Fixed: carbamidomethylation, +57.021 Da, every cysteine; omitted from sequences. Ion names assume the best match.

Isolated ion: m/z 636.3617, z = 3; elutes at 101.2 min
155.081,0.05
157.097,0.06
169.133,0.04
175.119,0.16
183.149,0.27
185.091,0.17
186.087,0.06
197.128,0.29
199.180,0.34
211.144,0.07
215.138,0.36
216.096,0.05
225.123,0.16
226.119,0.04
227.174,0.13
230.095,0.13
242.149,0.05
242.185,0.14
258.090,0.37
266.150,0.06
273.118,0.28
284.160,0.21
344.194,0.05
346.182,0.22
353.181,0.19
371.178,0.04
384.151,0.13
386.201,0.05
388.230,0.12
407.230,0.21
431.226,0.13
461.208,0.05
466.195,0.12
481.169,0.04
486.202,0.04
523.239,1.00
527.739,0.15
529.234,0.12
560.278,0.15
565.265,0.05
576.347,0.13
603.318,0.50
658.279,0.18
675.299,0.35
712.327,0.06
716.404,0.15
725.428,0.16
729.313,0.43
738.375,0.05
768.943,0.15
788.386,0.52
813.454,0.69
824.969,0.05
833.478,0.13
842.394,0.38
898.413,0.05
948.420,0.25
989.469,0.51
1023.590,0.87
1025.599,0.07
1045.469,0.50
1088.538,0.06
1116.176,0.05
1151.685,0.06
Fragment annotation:
| m/z | ion |
|---|---|
| 175.12 | y1 |
| 388.23 | y4 |
| 603.32 | y6 |
| 716.40 | y7 |
| 813.45 | y8 |
| 407.23 | y8^2+ |
| 1023.59 | y10 |
| 1151.69 | y11 |
| 576.35 | y11^2+ |
| 725.43 | y14^2+ |
| 768.94 | y15^2+ |
| 225.12 | b2-H2O |
| 353.18 | b3-H2O |
| 738.38 | b7-H2O |
| 215.14 | a2 |
| 273.12 | internal QSG |
| 386.20 | internal LQSG |
Best candidate: ELQSGQLKPLPLSQGGVR
Match probability: 0.99
Close rivals: n/a
Calculated mass: 1906.0636 Da
Explained intensity: 34%
Backbone bonds with an ion: 9 of 17
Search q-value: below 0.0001
Source protein: Probable transcriptional regulator (PA3225, Q9HZ15)
Probably mixed in: IIPCLDVDNGR (2+, m/z 636.32): b2 227.17, y3 346.18, y4 461.21, y5 560.28, y6 675.30, y7 788.39, y8 948.42, y9 1045.47

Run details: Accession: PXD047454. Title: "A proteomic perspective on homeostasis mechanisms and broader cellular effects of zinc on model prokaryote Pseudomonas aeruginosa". Source species: Pseudomonas aeruginosa PAO1. enzyme=trypsin. Analysis was carried out on Q Exactive.